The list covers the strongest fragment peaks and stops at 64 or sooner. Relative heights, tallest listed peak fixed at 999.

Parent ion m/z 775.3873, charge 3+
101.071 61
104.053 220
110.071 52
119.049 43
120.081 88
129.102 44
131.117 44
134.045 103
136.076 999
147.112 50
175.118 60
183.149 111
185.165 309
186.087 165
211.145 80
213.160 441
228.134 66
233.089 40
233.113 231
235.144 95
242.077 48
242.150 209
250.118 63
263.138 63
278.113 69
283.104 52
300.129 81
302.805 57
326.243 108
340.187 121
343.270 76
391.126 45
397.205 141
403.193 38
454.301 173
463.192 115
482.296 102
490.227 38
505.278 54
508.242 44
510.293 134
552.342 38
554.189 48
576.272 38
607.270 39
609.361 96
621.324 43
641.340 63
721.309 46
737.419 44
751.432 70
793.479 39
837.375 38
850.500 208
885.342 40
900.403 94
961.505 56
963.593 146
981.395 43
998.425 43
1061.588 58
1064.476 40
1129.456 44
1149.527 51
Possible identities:
#1 VILQPLEGIMGSDYINANYVD	highly likely
Modified residues: none; Theoretical neutral mass: 2323.1406 Da; Backbone bonds with an ion: 8 of 20; Stretches of unproven order: V1-I2, P5-E7, M10-Y19
Peak annotations:
101.071 61 imm(Q)
104.053 220 imm(M)
110.071 52 n/a
119.049 43 n/a
120.081 88 n/a
129.102 44 n/a
131.117 44 n/a
134.045 103 y1
136.076 999 imm(Y)
147.112 50 n/a
175.118 60 n/a
183.149 111 int. PL-CO
185.165 309 a2
186.087 165 int. NA
211.145 80 int. PL
213.160 441 b2
228.134 66 int. IN
233.089 40 n/a
233.113 231 y2
235.144 95 int. YV-CO
242.077 48 n/a
242.150 209 int. LQ
250.118 63 int. NY-CO
263.138 63 int. YV
278.113 69 int. NY
283.104 52 n/a
300.129 81 int. NAN
302.805 57 n/a
326.243 108 b3
340.187 121 int. PLE
343.270 76 n/a
391.126 45 int. MGSD
397.205 141 int. PLEG
403.193 38 n/a
454.301 173 b4
463.192 115 int. NANY
482.296 102 n/a
490.227 38 n/a
505.278 54 n/a
508.242 44 n/a
510.293 134 int. PLEGI
552.342 38 n/a
554.189 48 n/a
576.272 38 n/a
607.270 39 n/a
609.361 96 n/a
621.324 43 n/a
641.340 63 n/a
721.309 46 n/a
737.419 44 n/a
751.432 70 n/a
793.479 39 b7
837.375 38 n/a
850.500 208 b8
885.342 40 n/a
900.403 94 n/a
961.505 56 n/a
963.593 146 b9
981.395 43 n/a
998.425 43 n/a
1061.588 58 n/a
1064.476 40 n/a
1129.456 44 n/a
1149.527 51 n/a

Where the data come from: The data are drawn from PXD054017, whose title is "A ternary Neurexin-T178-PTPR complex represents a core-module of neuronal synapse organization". Organisms in this study: Mus musculus and Rattus norvegicus. The proteins were cleaved with trypsin.